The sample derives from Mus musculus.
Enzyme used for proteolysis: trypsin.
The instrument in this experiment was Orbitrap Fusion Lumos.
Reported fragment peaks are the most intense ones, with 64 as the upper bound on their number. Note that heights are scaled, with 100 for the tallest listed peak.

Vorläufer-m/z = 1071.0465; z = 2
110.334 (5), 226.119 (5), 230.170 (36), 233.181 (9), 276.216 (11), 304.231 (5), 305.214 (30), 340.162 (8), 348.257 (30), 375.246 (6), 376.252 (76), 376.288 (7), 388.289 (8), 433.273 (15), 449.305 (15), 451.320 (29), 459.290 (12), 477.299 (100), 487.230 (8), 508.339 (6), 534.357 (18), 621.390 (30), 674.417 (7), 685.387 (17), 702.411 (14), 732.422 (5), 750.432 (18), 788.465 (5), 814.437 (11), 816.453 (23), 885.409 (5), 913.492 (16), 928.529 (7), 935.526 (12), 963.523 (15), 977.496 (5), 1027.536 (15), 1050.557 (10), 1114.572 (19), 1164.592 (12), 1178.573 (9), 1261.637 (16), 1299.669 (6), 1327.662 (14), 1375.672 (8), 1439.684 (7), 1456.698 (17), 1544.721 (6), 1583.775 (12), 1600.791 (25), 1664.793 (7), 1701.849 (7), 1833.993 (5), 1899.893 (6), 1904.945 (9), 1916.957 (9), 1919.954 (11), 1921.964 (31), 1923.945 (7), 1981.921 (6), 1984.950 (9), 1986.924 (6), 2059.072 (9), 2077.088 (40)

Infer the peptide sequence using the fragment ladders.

For the precursor at m/z 1071.0465 in charge state 2+, the neutral mass is 2140.078 Da.

For the y series, read from the C-terminus and start from water plus a proton (19.018):
y1 451.320: +432.302 = K(+304.21)
y3 685.387: +234.067 = perhaps C + M, or M(+15.99) + S (order unknown)
y4 814.437: +129.050 = E
y5 977.496: +163.059 = Y
y7 1178.573: +201.077 = perhaps N + S (order unknown)
y9 1439.684: +261.111 = perhaps F + N (order unknown)
y11 1664.793: +225.109 = perhaps P + Q (order unknown)
Beyond the last y ion, up to the whole peptide (MH+): 476.29 = perhaps A + T, after taking off the terminal +304.21 (order unknown)

Series: b; read from: N-terminus; start: a proton (1.007):
b1 376.252: +375.245 = A with the terminal +304.21
b2 477.299: +101.047 = T
b4 702.411: +225.112 = perhaps P + Q (order unknown)
b5 816.453: +114.042 = N
b6 963.523: +147.070 = F
b7 1050.557: +87.034 = S
b8 1164.592: +114.035 = N
b9 1327.662: +163.070 = Y
b10 1456.698: +129.036 = E
Gap from the last b ion to MH+ - H2O: 666.38 = an open gap

Combined: (tmtpro)-AT<gap 225.112>NFSNYE<gap 234.067>K(tmtpro). These steps give only the mass of each gap.

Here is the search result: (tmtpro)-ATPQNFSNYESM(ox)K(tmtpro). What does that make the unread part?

225.112 Da is PQ, whose residues add up to 225.111.
234.067 Da is SM(ox), whose residues add up to 234.067.
The whole peptide comes to 2140.076 Da, against 2140.078 measured.

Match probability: 0.99
Explained peaks: 226.12 -> internal PQ, 305.21 -> intact tag, 340.16 -> internal PQN, 348.26 -> a1+, 376.25 -> b1+, 449.31 -> a2+, 451.32 -> y1+, 459.29 -> b2-H2O+, 477.30 -> b2+, 487.23 -> internal PQNF, 534.36 -> y2-CH4SO+, 621.39 -> y3-CH4SO+, 674.42 -> a4+, 685.39 -> y3+, 702.41 -> b4+, 750.43 -> y4-CH4SO+, 814.44 -> y4+, 816.45 -> b5+, 913.49 -> y5-CH4SO+, 935.53 -> a6+, 963.52 -> b6+, 977.50 -> y5+, 1027.54 -> y6-CH4SO+, 1050.56 -> b7+, 1114.57 -> y7-CH4SO+, 1164.59 -> b8+, 1178.57 -> y7+, 1261.64 -> y8-CH4SO+, 1299.67 -> a9+, 1327.66 -> b9+, 1439.68 -> y9+, 1456.70 -> b10+, 1600.79 -> y11-CH4SO+, 1664.79 -> y11+, 1701.85 -> y12-CH4SO+